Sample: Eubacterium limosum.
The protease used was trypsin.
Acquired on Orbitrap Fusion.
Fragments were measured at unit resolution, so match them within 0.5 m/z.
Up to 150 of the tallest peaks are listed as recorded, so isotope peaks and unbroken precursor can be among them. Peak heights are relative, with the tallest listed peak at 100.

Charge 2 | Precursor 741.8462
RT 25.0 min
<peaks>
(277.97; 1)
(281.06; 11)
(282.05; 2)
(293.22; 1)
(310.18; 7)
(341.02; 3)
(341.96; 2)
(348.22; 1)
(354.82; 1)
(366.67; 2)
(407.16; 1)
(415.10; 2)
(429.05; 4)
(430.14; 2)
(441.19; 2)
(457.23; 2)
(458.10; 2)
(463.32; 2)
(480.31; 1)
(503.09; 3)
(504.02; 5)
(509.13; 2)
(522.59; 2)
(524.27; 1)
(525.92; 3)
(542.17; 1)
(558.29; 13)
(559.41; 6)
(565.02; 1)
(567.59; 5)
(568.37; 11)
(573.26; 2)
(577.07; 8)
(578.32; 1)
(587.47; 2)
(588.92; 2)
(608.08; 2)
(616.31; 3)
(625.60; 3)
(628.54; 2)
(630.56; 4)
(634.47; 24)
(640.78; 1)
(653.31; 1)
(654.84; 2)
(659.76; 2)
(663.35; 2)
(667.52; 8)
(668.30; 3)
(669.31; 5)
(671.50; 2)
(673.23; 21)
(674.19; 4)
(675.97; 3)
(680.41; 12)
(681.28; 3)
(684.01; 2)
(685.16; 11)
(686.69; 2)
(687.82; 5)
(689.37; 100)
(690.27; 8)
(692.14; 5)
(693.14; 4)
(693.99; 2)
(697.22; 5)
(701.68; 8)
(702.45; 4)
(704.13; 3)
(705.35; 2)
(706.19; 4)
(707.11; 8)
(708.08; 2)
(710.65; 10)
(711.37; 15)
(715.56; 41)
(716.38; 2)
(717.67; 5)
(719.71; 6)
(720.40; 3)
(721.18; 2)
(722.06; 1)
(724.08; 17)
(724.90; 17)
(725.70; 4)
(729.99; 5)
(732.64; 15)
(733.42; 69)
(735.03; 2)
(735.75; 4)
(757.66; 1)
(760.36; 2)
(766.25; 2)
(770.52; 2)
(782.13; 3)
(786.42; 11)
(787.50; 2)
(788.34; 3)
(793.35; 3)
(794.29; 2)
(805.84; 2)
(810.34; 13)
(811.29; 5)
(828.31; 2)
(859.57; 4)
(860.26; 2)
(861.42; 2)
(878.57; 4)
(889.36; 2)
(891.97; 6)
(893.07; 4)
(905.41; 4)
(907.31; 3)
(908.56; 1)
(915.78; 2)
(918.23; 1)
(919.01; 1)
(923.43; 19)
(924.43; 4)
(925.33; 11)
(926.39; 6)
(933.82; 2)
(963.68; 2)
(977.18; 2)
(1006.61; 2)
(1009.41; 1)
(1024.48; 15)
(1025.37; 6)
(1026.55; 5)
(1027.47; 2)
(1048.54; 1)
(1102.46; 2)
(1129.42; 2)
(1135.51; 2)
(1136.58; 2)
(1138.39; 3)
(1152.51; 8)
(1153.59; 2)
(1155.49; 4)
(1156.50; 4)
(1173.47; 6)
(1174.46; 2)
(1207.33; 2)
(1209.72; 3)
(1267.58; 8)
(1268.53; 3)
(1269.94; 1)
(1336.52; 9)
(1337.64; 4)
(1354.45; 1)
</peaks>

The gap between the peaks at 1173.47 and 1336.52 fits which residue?
The gap amounts to 163.05; the matching residue is tyrosine (Y) at residue mass 163.06.

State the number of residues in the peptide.
Length: 12 residues.

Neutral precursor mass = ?
Result 1481.678 Da; calc: (m/z − 1.00728) × 2.

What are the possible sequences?
NTDQTHLDTFYK
Confidence in the match: 0.99
Next best: none

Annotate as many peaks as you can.
y2 (310.18) | y4 (558.29) | y5 (673.23) | y6 (786.42) | y7 (923.43) | y8 (1024.48) | y9 (1152.51) | y10 (1267.58) | y10(2+) (634.47) | y11(2+) (685.16) | b6 (697.22) | b7 (810.34) | b8 (925.33) | b10 (1173.47) | b11 (1336.52) | y7-18 (905.41) | b7-17 (793.35) | b8-18 (907.31) | b10-18 (1155.49) | p-18(2+) (732.64) | y4 M+1 (559.41) | y5 M+1 (674.19) | y6 M+1 (787.50) | b7 M+1 (811.29) | y7 M+1 (924.43) | b8 M+1 (926.39) | y8 M+1 (1025.37) | y9 M+1 (1153.59) | b10 M+1 (1174.46) | y10 M+1 (1268.53) | b11 M+1 (1337.64)

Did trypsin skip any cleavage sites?
None.